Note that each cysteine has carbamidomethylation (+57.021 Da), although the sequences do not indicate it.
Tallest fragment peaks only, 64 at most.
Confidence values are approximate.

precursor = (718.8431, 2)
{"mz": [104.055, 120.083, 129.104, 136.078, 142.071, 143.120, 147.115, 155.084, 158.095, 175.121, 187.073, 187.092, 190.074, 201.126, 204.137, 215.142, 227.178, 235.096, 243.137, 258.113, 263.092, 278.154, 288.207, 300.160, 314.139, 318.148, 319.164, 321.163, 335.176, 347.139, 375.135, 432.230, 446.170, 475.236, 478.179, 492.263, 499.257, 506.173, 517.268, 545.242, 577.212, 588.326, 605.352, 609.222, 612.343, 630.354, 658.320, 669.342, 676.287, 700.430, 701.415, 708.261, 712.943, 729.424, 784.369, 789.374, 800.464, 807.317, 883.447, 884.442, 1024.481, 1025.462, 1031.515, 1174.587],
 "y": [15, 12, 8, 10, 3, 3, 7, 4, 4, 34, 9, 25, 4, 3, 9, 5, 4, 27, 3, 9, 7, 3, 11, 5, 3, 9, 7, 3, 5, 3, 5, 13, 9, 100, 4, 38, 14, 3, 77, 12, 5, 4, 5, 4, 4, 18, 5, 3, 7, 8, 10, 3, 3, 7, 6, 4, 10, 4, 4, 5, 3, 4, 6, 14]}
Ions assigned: Imm-M at 104.055, y1-H2O at 129.104, Imm-Y at 136.078, y1 at 147.115, y2 at 204.137, a2 at 235.096, b2 at 263.092, internal PTD at 314.139, y3 at 319.164, internal GD(-18.01)GY at 375.135, y5-H2O at 499.257, y5 at 517.268, y6-H2O at 612.343, y6 at 630.354, b7 at 708.261, y7 at 729.424, y8 at 800.464, y12 at 1174.587
Potential peptides:
1. MMGD(-18.01)GYAVIPTDGK (85%)
Molecular formula: C62H97N15O20S2
Calculated monoisotopic mass: 1435.6476 Da
Precursor error: +16.7 ppm
Explained intensity: 36%
Cleavages seen: 8 of 13
Stretches of unproven order: G3-Y6, P10-T11

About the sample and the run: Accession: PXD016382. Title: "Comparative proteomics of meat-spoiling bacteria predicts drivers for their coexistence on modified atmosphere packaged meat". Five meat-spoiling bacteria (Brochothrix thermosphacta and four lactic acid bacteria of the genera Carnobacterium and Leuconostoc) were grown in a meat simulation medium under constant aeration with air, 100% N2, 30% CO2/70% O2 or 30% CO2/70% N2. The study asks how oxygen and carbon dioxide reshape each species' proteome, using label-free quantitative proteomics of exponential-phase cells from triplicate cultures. Experimental condition: material: bacterial cells; medium: meat simulation medium; time: exponential growth phase. Digest: trypsin. Recorded with HCD fragmentation (instrument: Q Exactive HF-X).